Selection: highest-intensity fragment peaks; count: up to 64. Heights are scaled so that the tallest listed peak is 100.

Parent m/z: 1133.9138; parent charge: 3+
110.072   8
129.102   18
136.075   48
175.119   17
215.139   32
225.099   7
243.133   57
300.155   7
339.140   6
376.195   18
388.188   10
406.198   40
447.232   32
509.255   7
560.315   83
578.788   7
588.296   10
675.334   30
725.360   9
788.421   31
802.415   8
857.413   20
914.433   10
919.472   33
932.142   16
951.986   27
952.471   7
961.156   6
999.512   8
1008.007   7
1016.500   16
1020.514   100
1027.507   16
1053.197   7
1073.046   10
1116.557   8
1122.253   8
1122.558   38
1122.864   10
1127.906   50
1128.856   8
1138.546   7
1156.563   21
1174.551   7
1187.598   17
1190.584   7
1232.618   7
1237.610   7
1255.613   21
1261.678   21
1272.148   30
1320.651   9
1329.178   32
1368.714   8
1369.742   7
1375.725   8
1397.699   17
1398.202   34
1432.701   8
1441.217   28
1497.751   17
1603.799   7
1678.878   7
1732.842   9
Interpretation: ELYLSHNGIEVIEGLENNNKLTMLDIASNR (very strong)
Molecular formula: C146H239N41O50S | Precursor error: +1.6 ppm | Explained intensity: 86% | Bond coverage: 24 of 29 | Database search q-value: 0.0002 | From protein: Protein phosphatase 1 regulatory subunit 7 (PPP1R7, Q15435) | Protein's organism: Homo sapiens | Order not fixed by the main ion series: E1-L2, G14-L15, K20-L21, S28-N29
Identified fragments:
110.072 → immonium H
136.075 → immonium Y
175.119 → y1
215.139 → a2
225.099 → internal SH
243.133 → b2
300.155 → internal GIE
339.140 → internal SHN
376.195 → y3
388.188 → b3-H2O
406.198 → b3
447.232 → y4
560.315 → y5
578.788 → b10++
588.296 → b5-H2O
675.334 → y6
725.360 → b6-H2O
788.421 → y7
802.415 → y14++
857.413 → b7
914.433 → b8
919.472 → y8
951.986 → y17++
1008.007 → y18-NH3++
1016.500 → y18++
1020.514 → y9
1027.507 → b9
1053.197 → y28+++
1073.046 → y19++
1116.557 → y10-NH3
1127.906 → precursor-H2O+++
1138.546 → b10-H2O
1156.563 → b10
1232.618 → b22-NH3++
1237.610 → b11-H2O
1255.613 → b11
1261.678 → y11
1272.148 → y23++
1320.651 → y24-NH3++
1329.178 → y24++
1368.714 → b12
1375.725 → y12
1397.699 → y25++
1398.202 → y25++ 13C
1432.701 → y26-NH3++
1441.217 → y26++
1497.751 → b13
1603.799 → y14
1732.842 → y15

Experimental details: The specimen is from Homo sapiens. The peptides come from proteins digested with trypsin. Data acquired on Q Exactive HF.